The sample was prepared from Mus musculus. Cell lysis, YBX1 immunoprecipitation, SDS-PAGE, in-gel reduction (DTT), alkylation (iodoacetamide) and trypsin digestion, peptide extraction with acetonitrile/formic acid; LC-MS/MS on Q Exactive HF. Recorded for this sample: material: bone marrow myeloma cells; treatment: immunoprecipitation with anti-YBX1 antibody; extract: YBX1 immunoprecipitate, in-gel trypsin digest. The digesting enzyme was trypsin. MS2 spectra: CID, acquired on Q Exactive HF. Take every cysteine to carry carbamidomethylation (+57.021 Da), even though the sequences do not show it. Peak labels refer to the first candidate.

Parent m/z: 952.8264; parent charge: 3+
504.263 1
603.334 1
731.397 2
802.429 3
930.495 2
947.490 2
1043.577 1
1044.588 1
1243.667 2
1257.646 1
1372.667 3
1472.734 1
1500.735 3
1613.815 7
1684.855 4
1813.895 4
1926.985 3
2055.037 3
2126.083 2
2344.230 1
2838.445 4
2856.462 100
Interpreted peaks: y4 at 504.263, y5 +V at 603.334, y6 +Q at 731.397, y7 +A at 802.429, y8 +Q at 930.495, y9 +L at 1043.577, y11 +AE at 1243.667, b11 at 1257.646, b12 +D at 1372.667, b13 +Q at 1500.735, b14 +I at 1613.815, b15 +A at 1684.855, b16 +E at 1813.895, b17 +L at 1926.985, b18 +Q at 2055.037, b19 +A at 2126.083, a13 at 1472.734, prec at 2856.462, y9 iso1 at 1044.588
Sequences that fit:
1. RKLDGETTDLQDQIAELQAQVDELK	high
Formula: C120H202N34O46
Monoisotopic mass: 2855.4512 Da
Explained intensity: 95%
Bond coverage: 11 of 24
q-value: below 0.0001
Protein match: Myosin-10 (Myh10, Q61879)
Protein positions: 1058-1082
Organism: Mus musculus
Precursor neutral mass: 2855.457 Da